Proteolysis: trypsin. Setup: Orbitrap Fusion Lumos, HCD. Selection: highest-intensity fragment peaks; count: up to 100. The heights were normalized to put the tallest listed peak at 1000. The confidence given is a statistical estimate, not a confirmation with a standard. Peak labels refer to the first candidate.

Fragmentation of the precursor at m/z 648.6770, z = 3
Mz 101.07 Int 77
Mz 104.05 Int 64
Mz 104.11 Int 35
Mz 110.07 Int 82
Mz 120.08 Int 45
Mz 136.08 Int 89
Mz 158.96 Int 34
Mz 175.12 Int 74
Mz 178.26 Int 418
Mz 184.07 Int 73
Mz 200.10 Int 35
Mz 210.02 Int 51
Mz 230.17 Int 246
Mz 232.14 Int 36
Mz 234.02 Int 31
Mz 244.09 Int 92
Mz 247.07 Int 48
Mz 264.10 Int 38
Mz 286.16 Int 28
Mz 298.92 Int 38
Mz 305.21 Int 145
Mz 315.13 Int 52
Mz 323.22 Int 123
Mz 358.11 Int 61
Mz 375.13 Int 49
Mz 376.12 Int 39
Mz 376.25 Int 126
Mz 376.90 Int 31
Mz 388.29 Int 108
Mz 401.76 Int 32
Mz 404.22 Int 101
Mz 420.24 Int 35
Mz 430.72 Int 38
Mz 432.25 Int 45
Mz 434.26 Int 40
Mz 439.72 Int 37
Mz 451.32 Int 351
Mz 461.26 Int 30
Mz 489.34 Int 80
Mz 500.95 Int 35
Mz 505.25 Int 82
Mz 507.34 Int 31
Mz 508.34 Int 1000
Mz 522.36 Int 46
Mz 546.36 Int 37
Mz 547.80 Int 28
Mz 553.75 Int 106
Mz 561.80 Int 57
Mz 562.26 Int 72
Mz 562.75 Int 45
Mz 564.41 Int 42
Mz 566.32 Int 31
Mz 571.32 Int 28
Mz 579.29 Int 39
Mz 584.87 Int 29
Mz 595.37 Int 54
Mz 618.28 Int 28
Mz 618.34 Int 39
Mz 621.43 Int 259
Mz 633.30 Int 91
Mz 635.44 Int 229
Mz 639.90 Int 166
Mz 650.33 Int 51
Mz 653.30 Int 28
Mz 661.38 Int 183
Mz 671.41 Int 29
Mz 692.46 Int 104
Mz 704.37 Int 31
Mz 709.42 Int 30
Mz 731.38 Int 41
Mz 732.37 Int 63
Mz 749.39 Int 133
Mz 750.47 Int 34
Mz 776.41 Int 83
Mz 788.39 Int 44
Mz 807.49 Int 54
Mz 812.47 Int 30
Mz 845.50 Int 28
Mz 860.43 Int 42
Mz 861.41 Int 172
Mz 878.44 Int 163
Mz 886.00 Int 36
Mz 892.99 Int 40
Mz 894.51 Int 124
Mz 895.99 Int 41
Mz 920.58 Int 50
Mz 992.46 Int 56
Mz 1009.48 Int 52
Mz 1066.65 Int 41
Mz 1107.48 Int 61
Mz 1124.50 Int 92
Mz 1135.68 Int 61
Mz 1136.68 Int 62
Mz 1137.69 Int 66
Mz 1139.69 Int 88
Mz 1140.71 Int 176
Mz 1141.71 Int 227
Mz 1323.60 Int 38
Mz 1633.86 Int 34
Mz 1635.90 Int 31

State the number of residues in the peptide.
It contains 15 residues.

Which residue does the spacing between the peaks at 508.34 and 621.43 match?
It works out to 113.09, which fits leucine or isoleucine (L/I) (residue mass 113.08).

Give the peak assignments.
mz,ion
451.32,y1
508.34,y2
621.43,y3
692.46,y4
200.10,b2
579.29,b5
650.33,b6
749.39,b7
878.44,b8
439.72,b8²⁺
1009.48,b9
1124.50,b10
562.75,b10²⁺
1323.60,b12
562.26,b5-NH3
633.30,b6-NH3
731.38,b7-H2O
732.37,b7-NH3
860.43,b8-H2O
861.41,b8-NH3
430.72,b8-H2O²⁺
1107.48,b10-NH3
553.75,b10-H2O²⁺
653.30,b12-H2O²⁺
101.07,a1
244.09,int. DQ
247.07,int. MD
315.13,int. DQA
358.11,int. EMD-H2O
375.13,int. MDQ
376.12,int. EMD
104.05,imm M
110.07,imm H
305.21,cleaved tag

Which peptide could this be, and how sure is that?
  QALHEAVEMDQAIGK[TMTpro]	almost certain, 99%

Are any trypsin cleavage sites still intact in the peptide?
Zero.

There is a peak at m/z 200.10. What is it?
m/z 200.10 is b2: the first 2 residues (QA), charge 1+.

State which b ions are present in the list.
b2, b5, b6, b7, b8, b9, b10 and b12.

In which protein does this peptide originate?
Alkaline phosphatase, tissue-nonspecific isozyme (Alpl, P09242), residues 347 to 361 (not unique: other genes encoding it, 1).